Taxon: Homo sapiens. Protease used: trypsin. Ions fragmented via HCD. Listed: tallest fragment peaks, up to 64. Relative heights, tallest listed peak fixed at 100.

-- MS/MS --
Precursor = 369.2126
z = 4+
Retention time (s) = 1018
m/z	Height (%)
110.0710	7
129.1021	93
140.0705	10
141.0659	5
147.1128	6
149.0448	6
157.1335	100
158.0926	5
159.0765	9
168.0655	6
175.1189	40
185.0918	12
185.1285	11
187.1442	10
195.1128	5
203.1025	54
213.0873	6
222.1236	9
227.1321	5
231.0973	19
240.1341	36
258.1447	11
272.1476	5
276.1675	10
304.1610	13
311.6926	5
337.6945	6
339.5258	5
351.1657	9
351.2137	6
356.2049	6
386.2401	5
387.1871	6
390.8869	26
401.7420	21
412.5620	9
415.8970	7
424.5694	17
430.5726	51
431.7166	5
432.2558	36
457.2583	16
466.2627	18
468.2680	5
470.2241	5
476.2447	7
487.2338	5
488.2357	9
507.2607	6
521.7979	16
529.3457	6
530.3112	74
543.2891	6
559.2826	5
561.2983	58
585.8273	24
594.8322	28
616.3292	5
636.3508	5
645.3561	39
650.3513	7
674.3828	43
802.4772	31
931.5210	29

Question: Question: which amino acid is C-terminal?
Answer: It is arginine (R).

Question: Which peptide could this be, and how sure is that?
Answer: AITEKEKIEKER
Conf.: 99%

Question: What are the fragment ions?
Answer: {"a2": 157.13, "y1-NH3": 158.09, "y1": 175.12, "b2": 185.13, "int TE-CO": 203.10, "int TE-H2O": 213.09, "int TE": 231.10, "int EK-H2O": 240.13, "int EK": 258.14, "y4-H2O 2+": 272.15, "y2": 304.16, "y5 2+": 337.69, "int KEK": 386.24, "int EKE": 387.19, "y6 2+": 401.74, "y10 3+": 430.57, "y3": 432.26, "y7-H2O 2+": 457.26, "y7 2+": 466.26, "y11 3+": 468.27, "int TEKE": 488.24, "y8 2+": 530.31, "y4-H2O": 543.29, "y4": 561.30, "y9-H2O 2+": 585.83, "y9 2+": 594.83, "y10-H2O 2+": 636.35, "y10 2+": 645.36, "y5": 674.38, "y6": 802.48, "y7": 931.52}

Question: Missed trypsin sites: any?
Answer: The number of missed sites is 3: after K5, K7 and K10.

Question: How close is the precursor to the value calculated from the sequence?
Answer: theoretical_mz=369.2122; error=+1.0 ppm.

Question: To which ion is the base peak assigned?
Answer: m/z 157.1335 is due to a2, that is, the first 2 residues (AI), charge 1+, minus CO.